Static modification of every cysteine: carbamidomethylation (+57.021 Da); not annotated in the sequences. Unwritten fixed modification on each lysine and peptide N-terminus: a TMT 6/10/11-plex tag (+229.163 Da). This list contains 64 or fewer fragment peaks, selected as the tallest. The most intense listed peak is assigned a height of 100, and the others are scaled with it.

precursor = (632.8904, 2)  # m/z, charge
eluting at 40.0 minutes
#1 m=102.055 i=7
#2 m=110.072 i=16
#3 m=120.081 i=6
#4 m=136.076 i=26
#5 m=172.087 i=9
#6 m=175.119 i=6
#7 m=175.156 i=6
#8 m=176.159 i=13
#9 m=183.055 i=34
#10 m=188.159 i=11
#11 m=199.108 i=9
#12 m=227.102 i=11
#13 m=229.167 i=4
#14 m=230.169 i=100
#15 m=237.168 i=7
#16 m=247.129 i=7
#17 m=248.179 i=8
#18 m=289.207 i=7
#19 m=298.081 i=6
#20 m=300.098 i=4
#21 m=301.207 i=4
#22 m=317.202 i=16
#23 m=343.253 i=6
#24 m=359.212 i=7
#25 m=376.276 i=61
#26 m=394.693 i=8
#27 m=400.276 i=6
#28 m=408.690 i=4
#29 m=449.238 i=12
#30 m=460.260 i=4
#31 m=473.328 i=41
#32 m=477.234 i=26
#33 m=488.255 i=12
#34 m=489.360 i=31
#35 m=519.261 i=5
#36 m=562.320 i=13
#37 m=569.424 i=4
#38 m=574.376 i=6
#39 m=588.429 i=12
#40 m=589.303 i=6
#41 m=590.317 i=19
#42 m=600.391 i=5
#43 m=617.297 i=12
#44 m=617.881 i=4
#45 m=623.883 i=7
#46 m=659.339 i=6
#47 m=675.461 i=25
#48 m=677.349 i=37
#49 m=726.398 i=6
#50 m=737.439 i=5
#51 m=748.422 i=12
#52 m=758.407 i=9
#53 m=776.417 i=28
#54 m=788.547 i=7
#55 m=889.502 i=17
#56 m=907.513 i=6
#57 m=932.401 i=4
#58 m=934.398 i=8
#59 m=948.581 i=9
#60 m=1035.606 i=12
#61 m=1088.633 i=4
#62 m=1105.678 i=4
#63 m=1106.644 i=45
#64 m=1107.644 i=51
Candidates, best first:
#1 SCISVLK (50%)
#2 SCISVIK (50%)
Observed mass: 1263.766 Da
Interpreted peaks for the leading candidate:
230.17  whole tag
289.21  a1
317.20  b1
376.28  y1
449.24  a2
477.23  b2
489.36  y2
562.32  a3
588.43  y3
590.32  b3
623.88  parent-H2O 2+
659.34  b4-H2O
675.46  y4
677.35  b4
748.42  a5
758.41  b5-H2O
776.42  b5
788.55  y5
889.50  b6
948.58  y6

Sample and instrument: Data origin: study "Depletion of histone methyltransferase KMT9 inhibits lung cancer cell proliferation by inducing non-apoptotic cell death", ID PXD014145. Origin (species): Homo sapiens. The study asks what the histone methyltransferase KMT9 does in lung cancer cells. A549 lung adenocarcinoma cells were transfected with control siRNA or siRNA against KMT9alpha (4 replicates each), and proteomes were compared by TMT multiplexing alongside RNA-Seq and functional assays. Cells lysed in RapiGest/HEPES, reduced (DTT), alkylated (iodoacetamide), two-step trypsin digestion, iST desalting, TMT-10plex labelling, high-pH reversed-phase fractionation; nanoLC C18 on Q Exactive Plus, DDA top-10. Experimental condition: strain: A549; material: cells; time: 3 days after transfection; medium: DMEM with 10% fetal calf serum; mixed conditions: siControl and siKMT9alpha knock-down, 4 replicates each. The proteins underwent trypsin digestion. Fragmentation | HCD.